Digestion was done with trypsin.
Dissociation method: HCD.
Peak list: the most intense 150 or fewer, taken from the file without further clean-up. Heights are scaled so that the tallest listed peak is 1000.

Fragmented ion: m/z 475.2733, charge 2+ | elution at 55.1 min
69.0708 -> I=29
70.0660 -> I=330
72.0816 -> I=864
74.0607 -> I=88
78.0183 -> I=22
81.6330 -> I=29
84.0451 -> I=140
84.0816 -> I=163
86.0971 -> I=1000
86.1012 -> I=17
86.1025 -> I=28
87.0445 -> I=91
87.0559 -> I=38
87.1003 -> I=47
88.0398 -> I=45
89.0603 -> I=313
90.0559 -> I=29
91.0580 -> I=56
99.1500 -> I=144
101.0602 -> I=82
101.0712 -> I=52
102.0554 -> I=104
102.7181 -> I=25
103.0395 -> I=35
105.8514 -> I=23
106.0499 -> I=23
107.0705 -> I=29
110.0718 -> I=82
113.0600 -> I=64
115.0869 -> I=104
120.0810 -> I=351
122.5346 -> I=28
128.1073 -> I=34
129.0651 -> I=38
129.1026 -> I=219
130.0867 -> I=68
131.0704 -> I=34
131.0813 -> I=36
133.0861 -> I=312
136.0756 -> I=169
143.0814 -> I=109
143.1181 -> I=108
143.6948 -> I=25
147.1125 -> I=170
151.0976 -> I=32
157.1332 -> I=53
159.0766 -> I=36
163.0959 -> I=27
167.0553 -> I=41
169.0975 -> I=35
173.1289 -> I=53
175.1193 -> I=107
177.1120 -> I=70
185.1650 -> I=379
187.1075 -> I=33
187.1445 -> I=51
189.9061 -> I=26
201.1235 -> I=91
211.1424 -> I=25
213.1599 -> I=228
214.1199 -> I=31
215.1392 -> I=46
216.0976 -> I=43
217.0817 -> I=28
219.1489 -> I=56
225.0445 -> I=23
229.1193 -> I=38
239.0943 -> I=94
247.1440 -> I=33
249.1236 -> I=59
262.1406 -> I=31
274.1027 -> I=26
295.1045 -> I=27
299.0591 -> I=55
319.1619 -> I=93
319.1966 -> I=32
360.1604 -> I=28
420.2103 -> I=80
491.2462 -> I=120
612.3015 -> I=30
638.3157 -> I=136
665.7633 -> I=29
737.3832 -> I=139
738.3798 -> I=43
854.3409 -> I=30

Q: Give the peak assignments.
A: 72.08 imm(V), 74.06 imm(T), 84.08 imm(K-NH3), 86.10 imm(L/I), 88.04 imm(D), 120.08 imm(F), 129.10 y1-H2O, 130.09 y1-NH3, 131.08 TG-CO internal, 147.11 y1, 159.08 TG internal, 185.17 a2, 213.16 b2, 219.15 VF-CO internal, 247.14 VF internal, 262.14 y2, 274.10 TGD internal, 319.16 y3, 420.21 y4, 491.25 y5, 638.32 y6, 737.38 y7, 738.38 y7 iso1

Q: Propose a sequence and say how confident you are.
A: {"VLVFATGDK": "high, 99%"}

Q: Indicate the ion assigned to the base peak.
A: m/z 86.0971 is labelled imm(L/I), which refers to the immonium ion of leucine or isoleucine.

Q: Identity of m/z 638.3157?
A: It is y6 at m/z 638.3157: the last 6 residues (FATGDK), charge 1+.

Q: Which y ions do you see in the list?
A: y1, y2, y3, y4, y5, y6 and y7.

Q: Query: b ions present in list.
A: b2.